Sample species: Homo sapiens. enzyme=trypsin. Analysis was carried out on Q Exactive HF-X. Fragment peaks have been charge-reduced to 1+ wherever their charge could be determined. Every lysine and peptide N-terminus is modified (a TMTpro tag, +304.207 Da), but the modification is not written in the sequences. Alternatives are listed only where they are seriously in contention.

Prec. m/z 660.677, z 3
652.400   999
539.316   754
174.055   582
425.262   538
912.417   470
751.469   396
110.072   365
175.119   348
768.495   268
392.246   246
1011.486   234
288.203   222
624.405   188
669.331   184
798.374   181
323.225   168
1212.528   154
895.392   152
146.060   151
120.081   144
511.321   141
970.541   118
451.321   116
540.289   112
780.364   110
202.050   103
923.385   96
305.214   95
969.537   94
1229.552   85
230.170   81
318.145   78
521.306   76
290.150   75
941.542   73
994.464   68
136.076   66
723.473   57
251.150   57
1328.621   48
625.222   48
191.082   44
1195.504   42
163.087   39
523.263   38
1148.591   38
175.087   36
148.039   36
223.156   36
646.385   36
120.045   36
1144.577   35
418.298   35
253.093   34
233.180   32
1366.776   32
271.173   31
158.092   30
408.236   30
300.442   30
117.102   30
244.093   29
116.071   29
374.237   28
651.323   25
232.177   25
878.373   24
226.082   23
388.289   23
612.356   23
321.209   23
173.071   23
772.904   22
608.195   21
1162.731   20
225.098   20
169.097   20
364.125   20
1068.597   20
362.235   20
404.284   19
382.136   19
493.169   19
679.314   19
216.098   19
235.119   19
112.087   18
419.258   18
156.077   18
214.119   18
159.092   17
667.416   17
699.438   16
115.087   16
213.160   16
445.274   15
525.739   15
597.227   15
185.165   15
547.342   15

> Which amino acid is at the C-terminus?
Arginine, symbol R.

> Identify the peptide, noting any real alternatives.
SFLVW(diox)VNEEDHLR
Certainty: 90%
Other contenders: -

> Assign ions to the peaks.
ion	m/z
immonium H	110.072
immonium R-NH3	112.087
immonium F	120.081
y(1)-NH3	158.092
immonium W	159.092
y(1)	175.119
int LV-CO	185.165
int LV	213.160
int VN	214.119
int NE-CO	216.098
int HL-CO	223.156
int DH-CO	225.098
int NE-H2O	226.082
int NE	244.093
int HL	251.150
int DH	253.093
y(2)-NH3	271.173
y(2)	288.203
int VW(diox)-CO	290.150
cleaved tag	305.214
int VW(diox)	318.145
int EDH-H2O	364.125
int EDH	382.136
b(1)	392.246
y(3)-NH3	408.236
y(3)	425.262
a(2)	511.321
b(2)-H2O	521.306
y(4)-NH3	523.263
b(2)	539.316
y(4)	540.289
a(3)	624.405
y(5)-H2O	651.323
b(3)	652.400
y(5)	669.331
a(4)	723.473
b(4)	751.469
y(6)-H2O	780.364
y(6)	798.374
y(7)-NH3	895.392
y(7)	912.417
a(5)	941.542
b(5)	969.537
y(8)-NH3	994.464
y(8)	1011.486
b(6)	1068.597
y(9)-NH3	1212.528
y(9)	1229.552
y(10)	1328.621

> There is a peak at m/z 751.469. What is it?
The signal at m/z 751.469 corresponds to b(4), namely the first 4 residues (SFLV), charge 1+.